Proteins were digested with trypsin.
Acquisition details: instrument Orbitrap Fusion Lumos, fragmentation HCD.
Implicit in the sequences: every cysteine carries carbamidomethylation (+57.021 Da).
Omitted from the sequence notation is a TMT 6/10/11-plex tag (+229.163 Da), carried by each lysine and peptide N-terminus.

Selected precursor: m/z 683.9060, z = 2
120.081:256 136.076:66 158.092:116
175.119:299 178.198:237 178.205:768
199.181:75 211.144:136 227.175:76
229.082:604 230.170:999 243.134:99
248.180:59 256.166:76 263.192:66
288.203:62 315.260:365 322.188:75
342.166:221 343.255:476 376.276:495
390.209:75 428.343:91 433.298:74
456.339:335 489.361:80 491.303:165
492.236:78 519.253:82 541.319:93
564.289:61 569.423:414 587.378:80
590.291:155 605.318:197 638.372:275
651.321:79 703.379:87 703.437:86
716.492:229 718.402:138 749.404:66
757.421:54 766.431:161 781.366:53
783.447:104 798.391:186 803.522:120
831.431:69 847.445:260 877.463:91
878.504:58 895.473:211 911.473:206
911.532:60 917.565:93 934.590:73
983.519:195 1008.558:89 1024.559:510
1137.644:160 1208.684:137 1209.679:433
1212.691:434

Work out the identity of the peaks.
  175.119 y1
  322.188 y2
  564.289 y4
  651.321 y5
  798.391 y6
  911.473 y7
  1024.559 y8
  343.255 b1
  456.339 b2
  569.423 b3
  716.492 b4
  803.522 b5
  917.565 b6
  158.092 y1-NH3
  781.366 y6-NH3
  315.260 a1
  428.343 a2
  120.081 immonium F
  230.170 cleaved tag

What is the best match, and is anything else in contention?
IILFSNQFR
Assignment confidence: near certain, 99%